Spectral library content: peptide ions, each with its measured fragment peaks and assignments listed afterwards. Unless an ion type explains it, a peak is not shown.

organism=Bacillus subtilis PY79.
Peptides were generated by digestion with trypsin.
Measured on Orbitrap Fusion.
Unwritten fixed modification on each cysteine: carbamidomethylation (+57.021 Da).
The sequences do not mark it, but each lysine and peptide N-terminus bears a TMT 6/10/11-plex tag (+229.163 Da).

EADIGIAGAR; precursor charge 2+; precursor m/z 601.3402
158.093 16 y1-NH3
175.119 39 y1
230.171 91 whole tag
331.219 14 a1
357.188 13 y4-NH3
359.214 21 b1
544.322 13 y6
545.279 75 b3
657.407 100 y7
658.363 12 b4
715.385 97 b5
772.435 14 y8
800.474 15 a6
828.470 35 b6
843.471 37 y9
899.507 19 b7
956.528 16 b8
Probability: 0.99